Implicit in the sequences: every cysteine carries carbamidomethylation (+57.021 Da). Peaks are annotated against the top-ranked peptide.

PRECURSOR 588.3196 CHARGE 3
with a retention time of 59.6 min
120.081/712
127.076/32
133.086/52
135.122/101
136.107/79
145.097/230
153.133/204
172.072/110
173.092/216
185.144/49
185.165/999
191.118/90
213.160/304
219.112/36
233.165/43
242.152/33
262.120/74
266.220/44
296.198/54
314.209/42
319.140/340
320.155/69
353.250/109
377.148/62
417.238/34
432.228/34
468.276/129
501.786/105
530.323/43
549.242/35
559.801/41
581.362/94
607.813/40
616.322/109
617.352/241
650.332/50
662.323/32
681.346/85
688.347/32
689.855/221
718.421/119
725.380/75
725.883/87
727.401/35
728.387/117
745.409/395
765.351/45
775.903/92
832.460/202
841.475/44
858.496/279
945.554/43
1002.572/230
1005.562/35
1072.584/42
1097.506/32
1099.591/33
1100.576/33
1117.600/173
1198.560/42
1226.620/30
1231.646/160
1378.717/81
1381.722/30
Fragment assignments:
153.13  y1
266.22  y2
353.25  y3
468.28  y4
581.36  y5
718.42  y6
832.46  y7
945.55  y8
1002.57  y9
501.79  y9^2
1117.60  y10
1231.65  y11
616.32  y11^2
1378.72  y12
689.86  y12^2
725.38  y13^2
775.90  y14^2
213.16  b2
314.21  b3
135.12  y1-H2O
136.11  y1-NH3
1099.59  y10-H2O
1100.58  y10-NH3
607.81  y11-NH3^2
681.35  y12-NH3^2
296.20  b3-H2O
185.17  a2
145.10  int TA-CO
173.09  int TA
191.12  int AF-CO
219.11  int AF
262.12  int FN
377.15  int FND
120.08  imm(F)
725.88  y13^2 iso1
Best hit: VITAFNDGLNHLDSLK[Label:13C(6)] - very high
Modifications: a heavy SILAC label on K16
Calculated mass: 1761.9357 Da
Error: +0.7 ppm
Explained intensity: 70%
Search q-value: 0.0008
Observed mass: 1761.937 Da
Residues whose order the peaks leave open: V1-I2

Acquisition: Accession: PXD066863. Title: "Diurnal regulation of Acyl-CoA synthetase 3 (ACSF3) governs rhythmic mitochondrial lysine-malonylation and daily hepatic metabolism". The sample comes from Mus musculus. The sample: material: liver; genotype: Acsf3 knockdown (sh-Acsf3); time: 21 hour; extract: anti-malonyl-lysine antibody enrichment; spike-in: heavy SILAC liver reference mix. The digesting enzyme was trypsin. Setup: Orbitrap Exploris 480, HCD.